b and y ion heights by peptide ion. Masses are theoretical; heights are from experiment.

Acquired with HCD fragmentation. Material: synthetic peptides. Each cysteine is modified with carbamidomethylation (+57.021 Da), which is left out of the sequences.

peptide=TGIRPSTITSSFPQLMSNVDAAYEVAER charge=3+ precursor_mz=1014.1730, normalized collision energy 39
mz[159.076] = 7 b2, mz[175.119] = 100 y1, mz[304.162] = 10 y2, mz[375.199] = 17 y3,
mz[428.262] = 24 b4, mz[464.267] = 11 b9++, mz[474.267] = 26 y4, mz[603.310] = 18 y5,
mz[713.394] = 28 b7, mz[766.373] = 17 y6, mz[826.478] = 31 b8, mz[837.410] = 22 y7,
mz[908.447] = 85 y8, mz[927.526] = 14 b9, mz[1014.558] = 40 b10, mz[1023.474] = 57 y9,
mz[1101.590] = 28 b11, mz[1122.543] = 21 y10, mz[1236.585] = 28 y11, mz[1248.658] = 59 b12,
mz[1323.618] = 47 y12, mz[1454.658] = 35 y13, mz[1473.770] = 12 b14, mz[1567.742] = 14 y14

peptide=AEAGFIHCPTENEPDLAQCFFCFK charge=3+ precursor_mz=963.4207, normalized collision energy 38
mz[147.113] = 26 y1, mz[201.087] = 100 b2, mz[294.181] = 57 y2, mz[454.212] = 90 y3,
mz[476.214] = 32 b5, mz[601.280] = 95 y4, mz[726.357] = 44 b7, mz[748.349] = 54 y5,
mz[886.388] = 44 b8, mz[908.379] = 59 y6, mz[1036.438] = 32 y7, mz[1107.475] = 29 y8,
mz[1220.559] = 22 y9, mz[1432.639] = 35 y11, mz[1456.616] = 19 b13

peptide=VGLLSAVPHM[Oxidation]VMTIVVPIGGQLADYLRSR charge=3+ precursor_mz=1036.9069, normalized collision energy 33
mz[175.119] = 23 y1, mz[270.181] = 24 b3, mz[347.703] = 25 y5++, mz[383.265] = 8 b4,
mz[541.334] = 20 b6, mz[618.328] = 4 y11++, mz[640.403] = 6 b7, mz[694.399] = 17 y5,
mz[723.397] = 25 y13++, mz[772.931] = 5 y14++, mz[822.465] = 5 y15++, mz[879.007] = 6 y16++,
mz[995.051] = 11 y18++, mz[1044.585] = 9 y19++, mz[1186.632] = 6 y21++, mz[1235.159] = 78 y22++,
mz[1235.649] = 100 y11, mz[1284.693] = 10 y23++, mz[1363.728] = 13 y25++, mz[1445.786] = 9 y13

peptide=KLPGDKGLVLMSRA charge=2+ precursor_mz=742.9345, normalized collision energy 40
mz[242.186] = 7 b2, mz[246.156] = 7 y2, mz[333.188] = 13 y3, mz[464.229] = 19 y4,
mz[487.794] = 9 y9++, mz[511.287] = 3 b5, mz[545.308] = 3 y10++, mz[573.819] = 7 y11++,
mz[577.313] = 46 y5, mz[622.345] = 27 y12++, mz[639.382] = 4 b6, mz[676.381] = 48 y6,
mz[678.887] = 2 y13++, mz[789.465] = 28 y7, mz[846.487] = 100 y8, mz[974.582] = 45 y9,
mz[1089.609] = 11 y10, mz[1146.630] = 21 y11, mz[1243.683] = 34 y12, mz[1356.767] = 1 y13